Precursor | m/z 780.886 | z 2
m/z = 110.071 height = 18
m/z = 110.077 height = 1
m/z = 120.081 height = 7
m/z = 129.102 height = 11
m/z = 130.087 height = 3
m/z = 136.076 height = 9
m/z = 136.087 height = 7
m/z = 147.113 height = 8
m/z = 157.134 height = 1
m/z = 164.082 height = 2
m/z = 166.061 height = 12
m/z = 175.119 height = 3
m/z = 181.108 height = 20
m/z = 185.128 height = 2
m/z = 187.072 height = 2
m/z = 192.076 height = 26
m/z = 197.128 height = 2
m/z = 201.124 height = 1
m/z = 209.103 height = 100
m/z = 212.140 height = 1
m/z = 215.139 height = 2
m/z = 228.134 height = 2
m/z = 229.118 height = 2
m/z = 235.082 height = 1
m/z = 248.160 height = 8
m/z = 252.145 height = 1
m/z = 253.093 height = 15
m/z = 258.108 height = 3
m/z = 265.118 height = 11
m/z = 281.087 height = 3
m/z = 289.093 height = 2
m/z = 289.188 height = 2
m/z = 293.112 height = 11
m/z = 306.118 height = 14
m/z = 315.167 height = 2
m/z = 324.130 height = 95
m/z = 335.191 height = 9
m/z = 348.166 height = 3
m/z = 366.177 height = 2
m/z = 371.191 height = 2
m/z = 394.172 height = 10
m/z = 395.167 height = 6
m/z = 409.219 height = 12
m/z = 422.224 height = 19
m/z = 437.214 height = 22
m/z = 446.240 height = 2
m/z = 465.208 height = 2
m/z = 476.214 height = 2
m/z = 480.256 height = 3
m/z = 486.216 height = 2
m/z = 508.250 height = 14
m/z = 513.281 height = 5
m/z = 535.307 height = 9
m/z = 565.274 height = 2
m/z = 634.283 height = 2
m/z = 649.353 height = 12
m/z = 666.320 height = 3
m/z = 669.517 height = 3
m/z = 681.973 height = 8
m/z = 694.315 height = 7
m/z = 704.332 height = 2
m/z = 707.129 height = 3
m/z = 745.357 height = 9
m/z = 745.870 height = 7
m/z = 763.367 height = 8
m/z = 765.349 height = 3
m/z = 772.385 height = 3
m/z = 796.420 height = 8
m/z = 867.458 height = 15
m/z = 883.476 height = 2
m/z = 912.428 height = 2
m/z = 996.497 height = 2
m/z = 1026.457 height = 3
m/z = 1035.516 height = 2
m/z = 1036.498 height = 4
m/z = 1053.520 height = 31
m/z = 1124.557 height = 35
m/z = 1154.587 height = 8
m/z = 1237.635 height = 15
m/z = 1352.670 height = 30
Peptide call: AHDIAGEAFNLSSTK
Chance of being right: 50%
Competing matches: AHDLAGEAFNLSSTK (prob. 50%)
I/L variants: identical fragment masses.
Precursor neutral mass: 1559.757 Da
Peak assignments for the leading candidate: y1 at 147.113; y2 at 248.160; y3 at 335.191; y4 at 422.224; y5 at 535.307; y6 at 649.353; y7 at 796.420; y8 at 867.458; y9 at 996.497; y10 at 1053.520; y11 at 1124.557; y12 at 1237.635; y13 at 1352.670; b2 at 209.103; b3 at 324.130; b4 at 437.214; b5 at 508.250; b6 at 565.274; b7 at 694.315; b8 at 765.349; b9 at 912.428; b10 at 1026.457; y1-H2O at 129.102; y1-NH3 at 130.087; y10-H2O at 1035.516; y10-NH3 at 1036.498; b3-H2O at 306.118; a2 at 181.108; a4 at 409.219; a5 at 480.256; a7 at 666.320; internal IA-CO at 157.134; internal IA at 185.128; internal GE at 187.072; internal LS at 201.124; internal NL at 228.134; internal DI at 229.118; internal HD at 253.093; internal AGE at 258.108; internal NLS at 315.167; internal HDI at 366.177; internal IAGE at 371.191; internal AFNL at 446.240; immonium H at 110.071; immonium F at 120.081

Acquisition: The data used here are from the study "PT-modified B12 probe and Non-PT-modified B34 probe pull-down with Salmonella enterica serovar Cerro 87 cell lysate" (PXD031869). The material is from Salmonella enterica subsp. enterica serovar Cerro. The sample: strain: Cerro 87; material: cell lysate pull-down; medium: LB; treatment: PT-modified DNA probe B12 pull-down. enzyme=trypsin. The instrument was Q Exactive.